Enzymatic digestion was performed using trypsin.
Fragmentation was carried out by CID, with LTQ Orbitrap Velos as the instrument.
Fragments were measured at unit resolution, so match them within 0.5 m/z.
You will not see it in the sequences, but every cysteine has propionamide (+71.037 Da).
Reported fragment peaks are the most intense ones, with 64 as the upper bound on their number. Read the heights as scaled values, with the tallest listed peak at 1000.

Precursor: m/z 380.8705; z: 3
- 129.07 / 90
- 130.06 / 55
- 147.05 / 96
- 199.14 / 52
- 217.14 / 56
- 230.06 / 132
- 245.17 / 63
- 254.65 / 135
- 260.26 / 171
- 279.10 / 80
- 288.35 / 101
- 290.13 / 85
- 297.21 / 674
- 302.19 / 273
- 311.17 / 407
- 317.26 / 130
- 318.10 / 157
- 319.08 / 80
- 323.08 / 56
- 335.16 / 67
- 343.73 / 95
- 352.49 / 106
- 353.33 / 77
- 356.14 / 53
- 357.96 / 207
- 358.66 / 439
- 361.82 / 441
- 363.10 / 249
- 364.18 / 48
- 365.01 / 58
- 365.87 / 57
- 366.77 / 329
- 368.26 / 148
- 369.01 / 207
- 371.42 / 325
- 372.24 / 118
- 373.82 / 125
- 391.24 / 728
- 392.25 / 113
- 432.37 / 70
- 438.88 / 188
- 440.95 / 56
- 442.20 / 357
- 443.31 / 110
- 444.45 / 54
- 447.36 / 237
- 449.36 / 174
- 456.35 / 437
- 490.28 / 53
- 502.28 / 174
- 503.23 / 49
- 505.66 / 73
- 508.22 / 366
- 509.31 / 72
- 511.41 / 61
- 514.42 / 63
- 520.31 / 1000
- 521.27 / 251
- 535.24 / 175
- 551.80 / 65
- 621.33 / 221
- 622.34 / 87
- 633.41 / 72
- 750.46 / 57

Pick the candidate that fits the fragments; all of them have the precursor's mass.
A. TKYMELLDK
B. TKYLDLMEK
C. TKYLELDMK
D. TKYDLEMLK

D, namely TKYDLEMLK.

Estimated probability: 99%
Interpreted peaks: y4 or y8^2+ 520.31 | y3 391.24 | y7^2+ 456.35 | b5^2+ 311.17 | b4 508.22 | b6-H2O^2+ 366.77 | b5-H2O^2+ 302.19 | y7-H2O^2+ 447.36 | b5 621.33 | y4-H2O 502.28 | y2 260.26 | b4^2+ 254.65 | b2 230.06 | y5^2+ 317.26 | y3 isotope 392.25 | y1 147.05 | y1-H2O 129.07 | b5 isotope 622.34 | b4 isotope 509.31 | y5 633.41 | b6 750.46 | b4-H2O 490.28